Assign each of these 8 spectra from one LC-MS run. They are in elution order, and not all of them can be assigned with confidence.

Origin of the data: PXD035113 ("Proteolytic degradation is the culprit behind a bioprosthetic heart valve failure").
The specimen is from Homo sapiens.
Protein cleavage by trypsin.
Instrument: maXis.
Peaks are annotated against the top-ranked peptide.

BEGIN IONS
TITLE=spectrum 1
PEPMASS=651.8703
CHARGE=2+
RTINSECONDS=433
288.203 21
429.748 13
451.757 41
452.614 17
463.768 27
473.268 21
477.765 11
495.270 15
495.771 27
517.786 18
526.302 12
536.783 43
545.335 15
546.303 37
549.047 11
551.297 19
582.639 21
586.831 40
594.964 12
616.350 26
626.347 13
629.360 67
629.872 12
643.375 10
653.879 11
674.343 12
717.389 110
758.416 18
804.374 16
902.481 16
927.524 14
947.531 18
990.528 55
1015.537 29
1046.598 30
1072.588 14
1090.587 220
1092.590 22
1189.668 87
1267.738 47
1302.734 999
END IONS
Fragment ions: 288.203 = y2; 451.757 = y7^2; 473.268 = internal VTSK[Carbamidomethyl]; 495.270 = y8^2; 536.783 = y9-H2O^2; 545.335 = y4; 626.347 = b6-NH3; 643.375 = b6; 717.389 = y6; 758.416 = b7; 1015.537 = b9; 1072.588 = y9-H2O; 1090.587 = y9; 1189.668 = y10; 1302.734 = prec
Putative IDs:
1) LVTSK[Carbamidomethyl]GDKELR, probability 0.75

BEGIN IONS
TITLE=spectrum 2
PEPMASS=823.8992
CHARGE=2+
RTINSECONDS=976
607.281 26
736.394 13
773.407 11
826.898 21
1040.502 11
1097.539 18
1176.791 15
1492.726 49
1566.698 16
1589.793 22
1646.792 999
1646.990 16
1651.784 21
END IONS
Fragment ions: 607.281 = b7; 773.407 = y7; 1040.502 = y10; 1097.539 = y11; 1492.726 = y15; 1589.793 = y16; 1646.792 = prec
Putative IDs:
1) GPP[Oxidation]GPQGPP[Oxidation]GPP[Oxidation]GPSFR, probability 0.30

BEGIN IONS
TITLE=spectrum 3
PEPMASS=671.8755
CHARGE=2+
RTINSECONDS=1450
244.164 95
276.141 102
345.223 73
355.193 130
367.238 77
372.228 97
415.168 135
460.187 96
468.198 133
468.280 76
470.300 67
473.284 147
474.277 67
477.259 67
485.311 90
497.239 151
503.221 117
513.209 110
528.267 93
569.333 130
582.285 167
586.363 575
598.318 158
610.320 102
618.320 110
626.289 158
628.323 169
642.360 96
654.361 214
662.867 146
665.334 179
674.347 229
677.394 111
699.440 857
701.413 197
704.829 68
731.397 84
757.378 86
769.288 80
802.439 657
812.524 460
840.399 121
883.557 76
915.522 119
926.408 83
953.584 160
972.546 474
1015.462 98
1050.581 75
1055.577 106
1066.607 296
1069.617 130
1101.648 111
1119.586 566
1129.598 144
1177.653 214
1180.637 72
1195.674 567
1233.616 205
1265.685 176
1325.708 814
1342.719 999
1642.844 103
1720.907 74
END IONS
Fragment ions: 244.164 = y2; 355.193 = y3-NH3; 372.228 = y3; 460.187 = b4; 468.280 = y4-NH3; 485.311 = y4; 513.209 = b5-H2O; 569.333 = y5-NH3; 586.363 = y5; 626.289 = b6-H2O; 662.867 = prec-H2O^2; 699.440 = y6; 757.378 = b7; 812.524 = y7; 883.557 = y8; 953.584 = y9-NH3; 1050.581 = y10-NH3; 1177.653 = y11-H2O; 1195.674 = y11
Putative IDs:
1) FQN[Ammonia-loss]SAILTIQPK, probability 0.60

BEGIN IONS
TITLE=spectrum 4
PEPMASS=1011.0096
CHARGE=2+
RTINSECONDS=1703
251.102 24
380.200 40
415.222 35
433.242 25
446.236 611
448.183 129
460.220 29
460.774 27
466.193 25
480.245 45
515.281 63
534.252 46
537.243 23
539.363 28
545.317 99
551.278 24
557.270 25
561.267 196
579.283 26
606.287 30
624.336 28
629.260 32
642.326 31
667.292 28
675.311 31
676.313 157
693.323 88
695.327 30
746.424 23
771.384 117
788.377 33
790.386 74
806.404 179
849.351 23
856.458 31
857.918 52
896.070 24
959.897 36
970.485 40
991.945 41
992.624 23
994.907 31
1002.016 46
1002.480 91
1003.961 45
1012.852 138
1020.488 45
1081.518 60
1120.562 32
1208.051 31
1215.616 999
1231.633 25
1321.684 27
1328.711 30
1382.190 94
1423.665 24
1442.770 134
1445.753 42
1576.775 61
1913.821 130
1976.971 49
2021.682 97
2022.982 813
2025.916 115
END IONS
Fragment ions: 251.102 = b2; 446.236 = y4; 448.183 = b4-H2O; 466.193 = b4; 551.278 = y10-NH3^2; 561.267 = b5-H2O; 579.283 = b5; 675.311 = b6-H2O; 693.323 = b6; 790.386 = y7; 806.404 = b7; 1002.016 = prec-H2O^2; 1002.480 = prec-NH3^2; 1215.616 = y11; 1231.633 = b11; 1328.711 = y12
Putative IDs:
1) SYQSINIPVTQNMVPSSR, probability 0.90
Formula: C86H141N25O29S | Intensity explained: 45% | Bond coverage: 7 of 17 | Species: Homo sapiens

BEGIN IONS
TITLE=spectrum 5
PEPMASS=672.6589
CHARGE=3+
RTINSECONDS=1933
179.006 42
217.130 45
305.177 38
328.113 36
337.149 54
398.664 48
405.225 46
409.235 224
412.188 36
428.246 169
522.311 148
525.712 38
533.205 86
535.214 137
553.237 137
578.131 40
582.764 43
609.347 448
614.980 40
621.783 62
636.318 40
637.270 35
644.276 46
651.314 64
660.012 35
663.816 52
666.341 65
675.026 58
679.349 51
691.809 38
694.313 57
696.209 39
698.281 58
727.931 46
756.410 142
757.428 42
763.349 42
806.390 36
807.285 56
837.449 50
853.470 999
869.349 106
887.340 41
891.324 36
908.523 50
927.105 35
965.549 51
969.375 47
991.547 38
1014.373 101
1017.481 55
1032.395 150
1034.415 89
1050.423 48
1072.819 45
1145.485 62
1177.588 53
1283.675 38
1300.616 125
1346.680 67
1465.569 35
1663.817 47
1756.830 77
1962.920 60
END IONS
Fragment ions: 305.177 = y5^2; 337.149 = b3-H2O; 409.235 = y3; 522.311 = y4; 525.712 = b8^2; 609.347 = y5; 621.783 = b10-H2O^2; 756.410 = y6; 853.470 = y7; 869.349 = b7-H2O; 887.340 = b7; 1032.395 = b8-H2O; 1050.423 = b8; 1145.485 = b9-H2O
Putative IDs:
1) EPQDTYH[Oxidation]YLPFSLPHR, probability 0.25
2) EP[Oxidation]QDTYHYLPFSLPHR, probability 0.10
The peaks do not settle the modification site.

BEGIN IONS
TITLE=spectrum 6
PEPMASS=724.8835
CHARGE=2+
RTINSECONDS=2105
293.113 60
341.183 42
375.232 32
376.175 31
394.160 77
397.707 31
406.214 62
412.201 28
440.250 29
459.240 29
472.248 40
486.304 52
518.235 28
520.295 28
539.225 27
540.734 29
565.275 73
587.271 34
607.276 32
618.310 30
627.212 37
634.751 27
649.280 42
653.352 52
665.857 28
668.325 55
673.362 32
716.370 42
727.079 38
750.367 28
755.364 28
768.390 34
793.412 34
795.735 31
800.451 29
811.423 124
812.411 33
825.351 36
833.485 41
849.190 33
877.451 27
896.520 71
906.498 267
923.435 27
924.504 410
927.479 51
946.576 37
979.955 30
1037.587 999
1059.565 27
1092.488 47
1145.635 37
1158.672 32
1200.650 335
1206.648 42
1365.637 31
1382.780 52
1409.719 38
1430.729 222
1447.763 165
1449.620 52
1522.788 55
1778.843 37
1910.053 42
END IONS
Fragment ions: 293.113 = internal YE; 394.160 = y3-H2O; 406.214 = b7^2; 653.352 = b5; 716.370 = prec-NH3^2; 793.412 = b7-H2O; 811.423 = b7; 906.498 = b8-H2O; 924.504 = b8; 1037.587 = b9; 1200.650 = b10
Putative IDs:
1) RPWNVASLIYET, probability 0.65

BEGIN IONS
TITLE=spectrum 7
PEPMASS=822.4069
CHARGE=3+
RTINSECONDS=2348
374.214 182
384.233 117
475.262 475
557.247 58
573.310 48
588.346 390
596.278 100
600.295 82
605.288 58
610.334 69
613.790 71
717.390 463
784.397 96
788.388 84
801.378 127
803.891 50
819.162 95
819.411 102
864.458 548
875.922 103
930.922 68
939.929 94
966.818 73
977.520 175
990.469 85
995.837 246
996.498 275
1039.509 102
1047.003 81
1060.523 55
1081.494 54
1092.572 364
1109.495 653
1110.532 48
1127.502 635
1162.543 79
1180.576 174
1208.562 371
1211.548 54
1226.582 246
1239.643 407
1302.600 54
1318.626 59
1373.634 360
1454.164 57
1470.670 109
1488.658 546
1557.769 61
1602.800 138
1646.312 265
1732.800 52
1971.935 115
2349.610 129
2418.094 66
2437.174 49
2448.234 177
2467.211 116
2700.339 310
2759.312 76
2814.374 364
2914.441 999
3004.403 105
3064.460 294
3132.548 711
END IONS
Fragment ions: 374.214 = y4; 384.233 = b3; 475.262 = y5; 588.346 = y6; 605.288 = b12-NH3^2; 610.334 = b5; 613.790 = b12^2; 717.390 = y7; 784.397 = y22^3; 801.378 = b15^2; 864.458 = y8; 875.922 = y17-H2O^2; 930.922 = b17-NH3^2; 1092.572 = y10; 1109.495 = b11-H2O; 1110.532 = b21^2; 1127.502 = b11; 1208.562 = b12-H2O; 1226.582 = b12; 1239.643 = y11; 1373.634 = b13; 1470.670 = b14-H2O; 1488.658 = b14
Putative IDs:
1) NRIPESGGDNSVFDIFELTGAAR, probability 0.99
Formula: C106H165N31O37 | Intensity explained: 51% | Bond coverage: 13 of 22 | Species: Homo sapiens

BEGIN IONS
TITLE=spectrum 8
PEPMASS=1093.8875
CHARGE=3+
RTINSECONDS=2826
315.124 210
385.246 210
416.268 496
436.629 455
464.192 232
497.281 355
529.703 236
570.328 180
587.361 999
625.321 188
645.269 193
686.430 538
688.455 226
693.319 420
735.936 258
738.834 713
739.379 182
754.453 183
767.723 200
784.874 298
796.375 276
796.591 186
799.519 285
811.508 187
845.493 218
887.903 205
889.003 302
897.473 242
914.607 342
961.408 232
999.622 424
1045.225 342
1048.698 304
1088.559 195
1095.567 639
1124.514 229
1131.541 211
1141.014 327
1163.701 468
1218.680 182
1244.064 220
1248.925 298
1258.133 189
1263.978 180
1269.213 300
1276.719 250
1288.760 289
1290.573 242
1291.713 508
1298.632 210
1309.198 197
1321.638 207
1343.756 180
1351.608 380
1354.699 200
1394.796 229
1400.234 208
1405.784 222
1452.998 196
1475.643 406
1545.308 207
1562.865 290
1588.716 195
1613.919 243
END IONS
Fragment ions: 416.268 = y3; 464.192 = b5-H2O; 570.328 = y4-NH3; 587.361 = y4; 645.269 = b6; 686.430 = y5; 799.519 = y6; 961.408 = b9; 999.622 = y8; 1290.573 = b12; 1291.713 = y10; 1309.198 = y23-H2O^2; 1475.643 = b14; 1562.865 = y13; 1588.716 = b15
Putative IDs:
1) YGGGFYSTQDTINAIEGLTEYSLLVK[Carbamyl]QLR, probability 0.40